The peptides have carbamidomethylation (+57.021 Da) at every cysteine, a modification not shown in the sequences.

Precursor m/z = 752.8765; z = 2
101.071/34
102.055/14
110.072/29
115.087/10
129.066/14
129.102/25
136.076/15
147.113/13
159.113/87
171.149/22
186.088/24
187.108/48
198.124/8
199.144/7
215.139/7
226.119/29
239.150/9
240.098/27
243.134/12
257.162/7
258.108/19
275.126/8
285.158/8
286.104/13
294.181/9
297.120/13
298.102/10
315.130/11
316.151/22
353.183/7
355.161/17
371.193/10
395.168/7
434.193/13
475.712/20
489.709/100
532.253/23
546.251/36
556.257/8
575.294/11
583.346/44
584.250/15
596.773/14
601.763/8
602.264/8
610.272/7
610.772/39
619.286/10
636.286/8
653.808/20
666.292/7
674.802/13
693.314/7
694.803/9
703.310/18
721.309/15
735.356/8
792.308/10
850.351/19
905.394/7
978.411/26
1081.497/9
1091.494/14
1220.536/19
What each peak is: 101.071: immonium Q, 102.055: immonium E, 110.072: immonium H, 129.102: y1-H2O, 136.076: immonium Y, 147.113: y1, 171.149: a2, 199.144: b2, 257.162: y2-H2O, 575.294: y4, 596.773: y9-NH3²⁺, 653.808: y10²⁺, 1081.497: y8
Best candidate: VVPQEVYDHYQK (confidence 0.55)
Observed mass: 1503.738 Da

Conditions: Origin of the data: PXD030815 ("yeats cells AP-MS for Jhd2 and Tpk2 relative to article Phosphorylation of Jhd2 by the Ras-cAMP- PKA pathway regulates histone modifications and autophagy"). The sample analysed here came from Saccharomyces cerevisiae. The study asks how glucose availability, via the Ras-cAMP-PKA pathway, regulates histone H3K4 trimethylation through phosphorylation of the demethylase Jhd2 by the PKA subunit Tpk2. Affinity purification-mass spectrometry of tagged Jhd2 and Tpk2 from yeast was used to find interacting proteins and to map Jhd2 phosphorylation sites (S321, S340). The sample: material: affinity-purified protein complexes from cell lysate; medium: YPD rich medium; time: grown to OD600 1.0; extract: anti-FLAG or IgG bead affinity purification, on-bead trypsin digest. Protein cleavage by trypsin. Mass spectrometer Q Exactive HF, fragmentation HCD.